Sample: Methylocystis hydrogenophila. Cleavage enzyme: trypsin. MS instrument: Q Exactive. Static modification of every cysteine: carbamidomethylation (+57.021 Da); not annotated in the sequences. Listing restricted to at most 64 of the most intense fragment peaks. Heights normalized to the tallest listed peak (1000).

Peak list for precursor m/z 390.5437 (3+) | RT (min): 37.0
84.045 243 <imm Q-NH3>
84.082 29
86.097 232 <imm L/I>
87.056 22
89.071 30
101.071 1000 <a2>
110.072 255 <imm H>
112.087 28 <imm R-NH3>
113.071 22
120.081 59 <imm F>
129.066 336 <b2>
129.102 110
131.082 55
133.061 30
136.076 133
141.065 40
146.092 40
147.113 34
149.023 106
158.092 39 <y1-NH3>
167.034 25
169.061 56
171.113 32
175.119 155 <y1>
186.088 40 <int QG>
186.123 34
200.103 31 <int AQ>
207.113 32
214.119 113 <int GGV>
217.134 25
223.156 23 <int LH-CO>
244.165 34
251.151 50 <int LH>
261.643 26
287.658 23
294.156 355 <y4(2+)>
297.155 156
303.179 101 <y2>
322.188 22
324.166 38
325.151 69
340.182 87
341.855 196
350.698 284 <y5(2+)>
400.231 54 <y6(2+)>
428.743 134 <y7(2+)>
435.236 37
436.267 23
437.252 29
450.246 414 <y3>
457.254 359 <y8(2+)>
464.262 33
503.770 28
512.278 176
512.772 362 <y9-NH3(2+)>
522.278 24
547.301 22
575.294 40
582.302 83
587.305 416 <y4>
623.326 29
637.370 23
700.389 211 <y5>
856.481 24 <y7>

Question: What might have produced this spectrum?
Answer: GAQGGVLHFQR (very strong, 99%)

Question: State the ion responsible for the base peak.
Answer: The peak at m/z 101.071 is the ion a2, which here means the first 2 residues (GA), charge 1+, minus CO.

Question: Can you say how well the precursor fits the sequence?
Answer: Calculated m/z 390.5440 implies an error of -0.7 ppm.